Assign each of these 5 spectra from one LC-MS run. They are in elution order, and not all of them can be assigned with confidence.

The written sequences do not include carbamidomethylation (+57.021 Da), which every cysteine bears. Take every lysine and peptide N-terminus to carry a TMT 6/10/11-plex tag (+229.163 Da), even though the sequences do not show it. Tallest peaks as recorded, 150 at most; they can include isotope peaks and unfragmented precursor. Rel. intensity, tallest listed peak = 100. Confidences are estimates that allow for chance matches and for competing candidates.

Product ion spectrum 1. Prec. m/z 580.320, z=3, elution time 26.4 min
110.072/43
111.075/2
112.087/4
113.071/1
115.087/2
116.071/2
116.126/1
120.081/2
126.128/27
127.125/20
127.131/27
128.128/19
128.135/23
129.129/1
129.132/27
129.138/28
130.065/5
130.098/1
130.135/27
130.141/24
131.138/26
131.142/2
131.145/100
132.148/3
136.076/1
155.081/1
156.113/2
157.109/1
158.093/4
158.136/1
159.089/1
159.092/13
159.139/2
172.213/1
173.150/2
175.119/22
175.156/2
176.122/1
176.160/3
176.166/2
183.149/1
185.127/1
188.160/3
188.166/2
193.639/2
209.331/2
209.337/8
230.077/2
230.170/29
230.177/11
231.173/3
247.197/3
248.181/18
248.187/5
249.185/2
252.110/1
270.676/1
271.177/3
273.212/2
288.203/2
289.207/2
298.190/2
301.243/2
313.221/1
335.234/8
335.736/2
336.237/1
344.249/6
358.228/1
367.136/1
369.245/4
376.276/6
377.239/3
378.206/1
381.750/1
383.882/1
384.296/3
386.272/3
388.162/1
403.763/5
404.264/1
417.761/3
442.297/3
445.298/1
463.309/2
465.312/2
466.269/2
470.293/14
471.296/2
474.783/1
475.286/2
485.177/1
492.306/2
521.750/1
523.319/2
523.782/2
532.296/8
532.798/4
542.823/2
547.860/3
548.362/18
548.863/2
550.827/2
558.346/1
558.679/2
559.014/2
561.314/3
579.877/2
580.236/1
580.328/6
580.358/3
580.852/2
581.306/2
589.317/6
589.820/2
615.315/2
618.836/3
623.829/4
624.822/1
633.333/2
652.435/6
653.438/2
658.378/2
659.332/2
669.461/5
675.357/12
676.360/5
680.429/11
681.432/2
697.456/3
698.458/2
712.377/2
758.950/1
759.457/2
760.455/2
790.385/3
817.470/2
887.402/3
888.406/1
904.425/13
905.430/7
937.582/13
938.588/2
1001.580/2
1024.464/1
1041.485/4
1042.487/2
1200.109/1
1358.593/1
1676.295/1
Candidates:
- RTPLHNDNSWIR as its M+1 isotope | 0.99
Peak annotations: immonium H at 110.072, immonium H iso1 at 111.075, immonium R-NH3 at 112.087, reporter at 126.128, reporter at 127.125, reporter at 127.131, reporter at 128.128, reporter at 128.135, reporter at 129.129, reporter at 129.132, reporter at 129.138, reporter at 130.135, reporter at 130.141, reporter at 131.138, reporter at 131.142, reporter at 131.145, reporter iso1 at 132.148, y1-H2O at 157.109, y1-NH3 at 158.093, immonium W at 159.092, y1 at 175.119, y1 iso1 at 176.122, b1++ at 193.639, int ND at 230.077, tag ion at 230.170, tag ion iso1 at 231.173, int HN at 252.110, y2-NH3 at 271.177, y2 at 288.203, int HND at 367.136, b1 at 386.272, int NSW at 388.162, b5++ at 417.761, b6-NH3++ at 466.269, b2-NH3 at 470.293, b2-NH3 iso1 at 471.296, b6++ at 474.783, b6++ iso1 at 475.286, b7-NH3++ at 523.782, b7++ at 532.296, b7++ iso1 at 532.798, y4 at 561.314, b8++ at 589.317, b8++ iso1 at 589.820, b9-H2O++ at 623.829, a4 at 669.461, y5 at 675.357, y5 iso1 at 676.360, b4-NH3 at 680.429, b4-NH3 iso1 at 681.432, b4 at 697.456, b4 iso1 at 698.458, y6 at 790.385, y7-NH3 at 887.402, y7-NH3 iso1 at 888.406, y7 at 904.425, y7 iso1 at 905.430, y8-NH3 at 1024.464, y8 at 1041.485, y8 iso1 at 1042.487

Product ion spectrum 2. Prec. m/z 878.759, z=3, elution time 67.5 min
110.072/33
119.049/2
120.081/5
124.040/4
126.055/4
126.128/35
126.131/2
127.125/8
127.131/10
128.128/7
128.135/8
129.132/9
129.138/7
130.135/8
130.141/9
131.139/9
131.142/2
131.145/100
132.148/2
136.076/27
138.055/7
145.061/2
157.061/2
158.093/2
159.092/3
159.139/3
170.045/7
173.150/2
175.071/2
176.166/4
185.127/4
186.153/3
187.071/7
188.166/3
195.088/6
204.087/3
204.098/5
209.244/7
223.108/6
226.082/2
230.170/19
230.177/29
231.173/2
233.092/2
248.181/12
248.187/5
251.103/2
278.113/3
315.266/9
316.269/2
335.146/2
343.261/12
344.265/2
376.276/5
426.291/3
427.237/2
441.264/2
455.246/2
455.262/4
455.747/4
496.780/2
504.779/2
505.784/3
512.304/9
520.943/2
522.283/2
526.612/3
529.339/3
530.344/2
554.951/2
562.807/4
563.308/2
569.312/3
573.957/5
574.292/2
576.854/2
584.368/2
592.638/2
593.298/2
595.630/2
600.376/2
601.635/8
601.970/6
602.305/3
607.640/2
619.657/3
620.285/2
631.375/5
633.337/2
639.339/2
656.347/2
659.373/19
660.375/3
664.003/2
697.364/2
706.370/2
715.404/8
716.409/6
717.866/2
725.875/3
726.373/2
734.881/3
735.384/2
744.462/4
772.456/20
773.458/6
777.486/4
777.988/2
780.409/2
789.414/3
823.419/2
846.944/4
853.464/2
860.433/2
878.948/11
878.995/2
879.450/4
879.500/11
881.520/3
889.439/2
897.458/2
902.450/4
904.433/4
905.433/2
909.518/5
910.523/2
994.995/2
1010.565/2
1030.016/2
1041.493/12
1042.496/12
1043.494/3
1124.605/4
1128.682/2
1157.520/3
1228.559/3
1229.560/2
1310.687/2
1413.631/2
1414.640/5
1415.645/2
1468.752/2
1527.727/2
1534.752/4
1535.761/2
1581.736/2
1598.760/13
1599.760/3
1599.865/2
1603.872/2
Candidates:
- PGQFIHTNWTGHGGTVSSSSYNA | 0.99
Peak annotations: immonium H at 110.072, immonium F at 120.081, reporter at 126.128, reporter at 126.131, reporter at 127.125, reporter at 127.131, reporter at 128.128, reporter at 128.135, reporter at 129.132, reporter at 129.138, reporter at 130.135, reporter at 130.141, reporter at 131.139, reporter at 131.142, reporter at 131.145, reporter iso1 at 132.148, immonium Y at 136.076, immonium W at 159.092, y2-NH3 at 187.071, y2 at 204.098, tag ion at 230.170, tag ion iso1 at 231.173, b6++ at 455.262, b7-H2O++ at 496.780, b7++ at 505.784, b3 at 512.304, b8++ at 562.807, b8++ iso1 at 563.308, a4 at 631.375, b4 at 659.373, b4 iso1 at 660.375, b10-H2O++ at 697.364, b10++ at 706.370, b11-H2O++ at 725.875, b11-H2O++ iso1 at 726.373, b11++ at 734.881, b11++ iso1 at 735.384, a5 at 744.462, b5 at 772.456, b5 iso1 at 773.458, b14++ at 860.433, a6 at 881.520, b15-NH3++ at 902.450, b6 at 909.518, b6 iso1 at 910.523, b17-H2O++ at 994.995, b7 at 1010.565, b8 at 1124.605, b9 at 1310.687, b11 at 1468.752

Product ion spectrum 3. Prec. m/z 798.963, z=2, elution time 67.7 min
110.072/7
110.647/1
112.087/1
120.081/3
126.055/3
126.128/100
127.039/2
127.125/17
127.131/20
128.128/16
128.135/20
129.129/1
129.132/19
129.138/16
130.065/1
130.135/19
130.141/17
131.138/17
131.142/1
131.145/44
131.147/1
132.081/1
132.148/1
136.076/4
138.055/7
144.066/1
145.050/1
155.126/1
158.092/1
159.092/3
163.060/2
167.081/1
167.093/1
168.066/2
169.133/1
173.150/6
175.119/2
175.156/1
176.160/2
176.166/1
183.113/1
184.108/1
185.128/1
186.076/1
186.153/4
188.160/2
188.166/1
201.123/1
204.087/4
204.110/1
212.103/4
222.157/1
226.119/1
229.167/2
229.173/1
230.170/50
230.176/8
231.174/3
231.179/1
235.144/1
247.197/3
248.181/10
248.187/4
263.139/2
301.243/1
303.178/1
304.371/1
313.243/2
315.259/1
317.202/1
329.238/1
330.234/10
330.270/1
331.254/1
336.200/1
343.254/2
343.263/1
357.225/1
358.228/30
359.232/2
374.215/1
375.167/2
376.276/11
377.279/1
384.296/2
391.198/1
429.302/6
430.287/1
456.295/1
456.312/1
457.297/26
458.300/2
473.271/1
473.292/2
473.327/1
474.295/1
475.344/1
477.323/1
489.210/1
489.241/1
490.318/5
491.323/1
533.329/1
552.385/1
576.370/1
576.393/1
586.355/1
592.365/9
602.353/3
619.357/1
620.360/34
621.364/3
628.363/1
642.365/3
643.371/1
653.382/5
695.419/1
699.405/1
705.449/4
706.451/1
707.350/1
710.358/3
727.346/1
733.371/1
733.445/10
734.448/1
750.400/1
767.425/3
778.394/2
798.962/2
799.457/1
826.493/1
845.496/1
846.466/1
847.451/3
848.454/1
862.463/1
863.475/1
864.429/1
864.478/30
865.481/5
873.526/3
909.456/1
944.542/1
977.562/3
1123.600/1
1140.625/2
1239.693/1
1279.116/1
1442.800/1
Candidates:
- QVYIPNYNK | 0.99
Peak annotations: reporter at 126.128, reporter at 127.125, reporter at 127.131, reporter at 128.128, reporter at 128.135, reporter at 129.129, reporter at 129.132, reporter at 129.138, reporter at 130.135, reporter at 130.141, reporter at 131.138, reporter at 131.142, reporter at 131.145, reporter at 131.147, reporter iso1 at 132.148, immonium Y at 136.076, int PN-CO at 184.108, int PN at 212.103, tag ion at 230.170, tag ion iso1 at 231.174, int VY-CO at 235.144, int VY at 263.139, a1 at 330.234, b1 at 358.228, b1 iso1 at 359.232, int PNY at 375.167, y1 at 376.276, y1 iso1 at 377.279, a2 at 429.302, b2 at 457.297, b2 iso1 at 458.300, y2-NH3 at 473.292, y2-NH3 iso1 at 474.295, int PNYN at 489.210, y2 at 490.318, y2 iso1 at 491.323, a3 at 592.365, b3-H2O at 602.353, b3 at 620.360, b3 iso1 at 621.364, y3 at 653.382, a4 at 705.449, a4 iso1 at 706.451, b4 at 733.445, b4 iso1 at 734.448, y4-NH3 at 750.400, y4 at 767.425, parent++ at 798.962, parent++ iso1 at 799.457, y5-NH3 at 847.451, y5-NH3 iso1 at 848.454, y5 at 864.478, y5 iso1 at 865.481, b6 at 944.542, y6 at 977.562, y7-NH3 at 1123.600, y7 at 1140.625, y8 at 1239.693

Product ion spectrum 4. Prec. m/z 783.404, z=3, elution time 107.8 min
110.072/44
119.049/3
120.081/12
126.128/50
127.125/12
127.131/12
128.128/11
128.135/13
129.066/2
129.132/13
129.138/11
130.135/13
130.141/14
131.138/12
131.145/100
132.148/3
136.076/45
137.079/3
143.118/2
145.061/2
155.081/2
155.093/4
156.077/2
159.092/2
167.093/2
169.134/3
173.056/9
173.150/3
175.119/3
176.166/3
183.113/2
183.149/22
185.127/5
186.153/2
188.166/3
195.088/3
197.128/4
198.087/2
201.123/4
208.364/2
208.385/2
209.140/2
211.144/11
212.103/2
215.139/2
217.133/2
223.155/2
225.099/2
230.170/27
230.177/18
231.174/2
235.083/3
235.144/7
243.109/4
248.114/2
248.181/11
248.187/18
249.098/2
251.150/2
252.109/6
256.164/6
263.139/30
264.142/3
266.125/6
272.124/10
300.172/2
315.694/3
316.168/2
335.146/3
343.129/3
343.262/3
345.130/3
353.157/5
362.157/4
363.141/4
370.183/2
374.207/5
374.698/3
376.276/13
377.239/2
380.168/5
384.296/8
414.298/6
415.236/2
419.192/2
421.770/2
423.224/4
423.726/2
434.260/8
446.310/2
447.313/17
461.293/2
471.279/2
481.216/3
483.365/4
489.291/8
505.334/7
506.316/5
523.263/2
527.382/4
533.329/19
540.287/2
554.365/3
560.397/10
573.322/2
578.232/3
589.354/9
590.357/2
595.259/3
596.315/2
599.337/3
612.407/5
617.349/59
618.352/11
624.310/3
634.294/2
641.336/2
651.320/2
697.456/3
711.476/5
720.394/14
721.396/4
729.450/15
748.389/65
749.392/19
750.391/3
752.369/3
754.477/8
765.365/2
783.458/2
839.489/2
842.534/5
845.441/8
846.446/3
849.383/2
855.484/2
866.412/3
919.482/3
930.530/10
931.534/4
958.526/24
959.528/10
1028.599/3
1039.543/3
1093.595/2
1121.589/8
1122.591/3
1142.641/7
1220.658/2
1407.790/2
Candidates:
- TGTQMPIYVTGITNHQNPF | 0.80
- anything else | 0.20
Peak annotations: immonium H at 110.072, immonium F at 120.081, reporter at 126.128, reporter at 127.125, reporter at 127.131, reporter at 128.128, reporter at 128.135, reporter at 129.132, reporter at 129.138, reporter at 130.135, reporter at 130.141, reporter at 131.138, reporter at 131.145, reporter iso1 at 132.148, immonium Y at 136.076, immonium Y iso1 at 137.079, tag ion at 230.170, tag ion iso1 at 231.174, y2 at 263.139, y2 iso1 at 264.142, int TNH-H2O at 335.146, int TNH at 353.157, int PIY at 374.207, int NHQ at 380.168, a3 at 461.293, b3-H2O at 471.279, int TNHQ at 481.216, b3 at 489.291, a4 at 589.354, a4 iso1 at 590.357, b4-H2O at 599.337, b4 at 617.349, b4 iso1 at 618.352, a5 at 720.394, a5 iso1 at 721.396, b5 at 748.389, b5 iso1 at 749.392, b5 iso2 at 750.391, b6 at 845.441, b6 iso1 at 846.446, a7 at 930.530, a7 iso1 at 931.534, b7 at 958.526, b7 iso1 at 959.528, a8 at 1093.595, b8 at 1121.589, b8 iso1 at 1122.591, b9 at 1220.658

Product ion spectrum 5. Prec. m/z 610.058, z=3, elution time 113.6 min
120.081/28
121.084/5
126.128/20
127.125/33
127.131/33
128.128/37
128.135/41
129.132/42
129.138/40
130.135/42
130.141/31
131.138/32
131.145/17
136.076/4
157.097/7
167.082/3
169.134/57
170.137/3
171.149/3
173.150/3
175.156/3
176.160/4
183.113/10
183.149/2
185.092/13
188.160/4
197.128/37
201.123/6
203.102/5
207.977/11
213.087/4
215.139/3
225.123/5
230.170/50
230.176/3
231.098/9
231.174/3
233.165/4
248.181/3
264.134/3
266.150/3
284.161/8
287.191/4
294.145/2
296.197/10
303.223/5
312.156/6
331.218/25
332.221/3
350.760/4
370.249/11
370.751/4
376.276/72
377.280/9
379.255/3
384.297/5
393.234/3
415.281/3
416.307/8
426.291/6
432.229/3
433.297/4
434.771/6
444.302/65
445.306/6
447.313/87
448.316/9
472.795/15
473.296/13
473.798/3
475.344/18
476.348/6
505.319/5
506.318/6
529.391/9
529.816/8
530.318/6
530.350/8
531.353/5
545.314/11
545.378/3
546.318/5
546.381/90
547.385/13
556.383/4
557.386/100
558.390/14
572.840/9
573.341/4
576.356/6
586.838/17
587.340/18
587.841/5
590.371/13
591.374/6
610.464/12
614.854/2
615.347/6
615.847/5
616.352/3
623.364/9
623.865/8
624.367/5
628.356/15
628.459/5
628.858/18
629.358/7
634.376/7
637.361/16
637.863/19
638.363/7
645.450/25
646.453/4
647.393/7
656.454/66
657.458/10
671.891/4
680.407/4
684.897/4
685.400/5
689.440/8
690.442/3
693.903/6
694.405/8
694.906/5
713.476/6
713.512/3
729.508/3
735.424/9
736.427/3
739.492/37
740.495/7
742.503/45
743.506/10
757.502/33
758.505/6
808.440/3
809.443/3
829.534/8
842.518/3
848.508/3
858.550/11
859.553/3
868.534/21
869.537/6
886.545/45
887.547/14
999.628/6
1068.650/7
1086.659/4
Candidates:
- TIIVTELSPVVAK | 0.99
Peak annotations: reporter at 126.128, reporter at 127.125, reporter at 127.131, reporter at 128.128, reporter at 128.135, reporter at 129.132, reporter at 129.138, reporter at 130.135, reporter at 130.141, reporter at 131.138, reporter at 131.145, int SP-CO at 157.097, int SP-H2O at 167.082, int PV-CO at 169.134, int PV-CO iso1 at 170.137, int VT-H2O at 183.113, int SP at 185.092, int PV at 197.128, int VT at 201.123, int TE-CO at 203.102, int TE-H2O at 213.087, tag ion at 230.170, int TE at 231.098, tag ion iso1 at 231.174, int SPV-H2O at 266.150, int SPV at 284.161, int PVV at 296.197, a1 at 303.223, b1 at 331.218, b1 iso1 at 332.221, y1 at 376.276, y1 iso1 at 377.280, a2 at 416.307, b2-H2O at 426.291, b2 at 444.302, b2 iso1 at 445.306, y2 at 447.313, y2 iso1 at 448.316, a3 at 529.391, y3 at 546.381, y3 iso1 at 547.385, b3 at 557.386, b3 iso1 at 558.390, a4 at 628.459, y4 at 645.450, y4 iso1 at 646.453, b4 at 656.454, b4 iso1 at 657.458, a5 at 729.508, b5-H2O at 739.492, b5-H2O iso1 at 740.495, y5 at 742.503, y5 iso1 at 743.506, b5 at 757.502, b5 iso1 at 758.505, y6 at 829.534, a6 at 858.550, a6 iso1 at 859.553, b6-H2O at 868.534, b6-H2O iso1 at 869.537, b6 at 886.545, b6 iso1 at 887.547, b7 at 999.628, b8-H2O at 1068.650, b8 at 1086.659

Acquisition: The sample analysed here came from Homo sapiens. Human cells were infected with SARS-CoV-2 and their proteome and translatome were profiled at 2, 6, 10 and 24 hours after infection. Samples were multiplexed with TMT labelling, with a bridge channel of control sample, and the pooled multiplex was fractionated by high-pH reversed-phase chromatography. Conditions of this sample: run type: fraction series; material: cells; fraction: 6. Peptides were generated by digestion with trypsin. MS instrument: Q Exactive HF | fragmentation: HCD.